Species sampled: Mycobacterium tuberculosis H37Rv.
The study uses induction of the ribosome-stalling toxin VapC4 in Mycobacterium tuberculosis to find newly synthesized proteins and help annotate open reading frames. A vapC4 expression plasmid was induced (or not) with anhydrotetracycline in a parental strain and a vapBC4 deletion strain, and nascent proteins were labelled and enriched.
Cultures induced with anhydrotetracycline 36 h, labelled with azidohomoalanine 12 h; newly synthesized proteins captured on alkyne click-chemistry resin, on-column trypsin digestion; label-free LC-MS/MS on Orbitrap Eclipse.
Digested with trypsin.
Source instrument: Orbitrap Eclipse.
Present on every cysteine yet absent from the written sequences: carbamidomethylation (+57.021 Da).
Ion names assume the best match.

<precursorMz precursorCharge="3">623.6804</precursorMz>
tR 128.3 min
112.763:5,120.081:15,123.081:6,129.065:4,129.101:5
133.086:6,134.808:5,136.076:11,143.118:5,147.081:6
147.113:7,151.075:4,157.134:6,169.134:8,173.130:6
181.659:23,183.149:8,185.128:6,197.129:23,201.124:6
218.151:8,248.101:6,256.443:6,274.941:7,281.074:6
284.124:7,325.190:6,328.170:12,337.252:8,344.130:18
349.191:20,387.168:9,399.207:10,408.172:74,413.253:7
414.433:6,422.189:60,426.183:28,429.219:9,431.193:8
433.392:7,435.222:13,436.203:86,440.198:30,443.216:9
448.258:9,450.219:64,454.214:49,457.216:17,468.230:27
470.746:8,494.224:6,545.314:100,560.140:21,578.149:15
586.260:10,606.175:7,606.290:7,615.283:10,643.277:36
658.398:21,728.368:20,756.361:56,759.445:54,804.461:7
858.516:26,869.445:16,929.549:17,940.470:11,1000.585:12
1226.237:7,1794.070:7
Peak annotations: y1 +K (147.113), y2 +A (218.151), y3 +M (349.191), y4 +V (448.258), y5 +P (545.314), y6 +I (658.398), y7 +T (759.445), y8 +V (858.516), y9 +A (929.549), y10 +A (1000.585), b3 +PDM (344.130), b4 +I (457.216), b5 +E (586.260), b6 +G (643.277), b7 +I (756.361), b8 +I (869.445), y1-H2O (129.101), y2-NH3 (201.124), a4 (429.219), a6 (615.283), a7 (728.368), int. PVM (328.170), int. PVMA (399.207), int. MIEG (431.193)
Peptide candidates:
- PDMIEGIIAAVTIPVMAK - high
Mods: none | Share of listed intensity explained: 40% | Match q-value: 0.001 | Source protein: Pyridoxal 5'-phosphate synthase subunit PdxS (pdxS, P9WII9) | Protein's organism: Mycobacterium tuberculosis | Observed mass: 1868.019 Da | Specificity: one end was not made by the enzyme | Order not fixed by the main ion series: P1-M3